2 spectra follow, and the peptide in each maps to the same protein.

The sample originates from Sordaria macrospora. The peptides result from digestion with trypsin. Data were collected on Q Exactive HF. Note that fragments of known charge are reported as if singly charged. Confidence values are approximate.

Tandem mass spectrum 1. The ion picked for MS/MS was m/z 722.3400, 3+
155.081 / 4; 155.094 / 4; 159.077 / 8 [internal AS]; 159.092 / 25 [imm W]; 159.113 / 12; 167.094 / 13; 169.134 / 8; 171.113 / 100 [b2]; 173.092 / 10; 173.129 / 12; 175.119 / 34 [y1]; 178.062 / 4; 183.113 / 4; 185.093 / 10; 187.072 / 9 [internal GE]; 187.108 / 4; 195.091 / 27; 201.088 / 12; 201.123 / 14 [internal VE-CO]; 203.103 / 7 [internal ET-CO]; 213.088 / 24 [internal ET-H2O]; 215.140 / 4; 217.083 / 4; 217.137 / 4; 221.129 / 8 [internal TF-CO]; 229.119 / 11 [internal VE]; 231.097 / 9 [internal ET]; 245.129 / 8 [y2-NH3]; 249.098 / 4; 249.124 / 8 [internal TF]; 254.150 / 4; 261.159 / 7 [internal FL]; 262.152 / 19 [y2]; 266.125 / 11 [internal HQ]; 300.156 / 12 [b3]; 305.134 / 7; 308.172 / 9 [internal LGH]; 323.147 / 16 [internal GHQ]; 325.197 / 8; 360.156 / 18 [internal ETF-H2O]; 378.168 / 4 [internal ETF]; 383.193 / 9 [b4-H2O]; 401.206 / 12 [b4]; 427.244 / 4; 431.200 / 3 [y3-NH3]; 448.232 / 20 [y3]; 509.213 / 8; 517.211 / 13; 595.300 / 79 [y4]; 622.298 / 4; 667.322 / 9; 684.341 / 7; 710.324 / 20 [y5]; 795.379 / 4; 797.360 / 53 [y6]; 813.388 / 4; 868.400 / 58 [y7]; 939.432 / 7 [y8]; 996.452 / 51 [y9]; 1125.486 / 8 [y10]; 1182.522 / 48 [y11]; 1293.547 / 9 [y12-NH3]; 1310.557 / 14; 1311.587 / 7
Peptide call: AVETFLGHQGEGAASDFWSR, probability 0.99

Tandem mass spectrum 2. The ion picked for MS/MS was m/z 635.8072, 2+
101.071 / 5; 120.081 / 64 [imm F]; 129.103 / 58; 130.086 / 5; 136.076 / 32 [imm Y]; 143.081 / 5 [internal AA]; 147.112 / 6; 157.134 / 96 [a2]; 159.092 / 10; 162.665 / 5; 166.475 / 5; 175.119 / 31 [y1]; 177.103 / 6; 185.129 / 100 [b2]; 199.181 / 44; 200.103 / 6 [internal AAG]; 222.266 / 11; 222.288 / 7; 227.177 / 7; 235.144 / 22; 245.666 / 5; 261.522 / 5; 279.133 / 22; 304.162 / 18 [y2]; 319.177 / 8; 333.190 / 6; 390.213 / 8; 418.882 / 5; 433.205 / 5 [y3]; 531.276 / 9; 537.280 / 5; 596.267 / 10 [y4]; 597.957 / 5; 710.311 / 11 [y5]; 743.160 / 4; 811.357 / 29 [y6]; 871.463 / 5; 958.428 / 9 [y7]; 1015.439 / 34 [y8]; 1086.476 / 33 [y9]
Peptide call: LAAGFTNYEER, probability 0.99

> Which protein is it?
phosphoinositide 5-phosphatase (SMACR_04575, A0A8S9A3I8).

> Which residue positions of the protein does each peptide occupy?
AVETFLGHQGEGAASDFWSR (525-544), LAAGFTNYEER (794-804).

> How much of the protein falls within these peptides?
The coverage comes to 31 of 1364 residues, or 2%.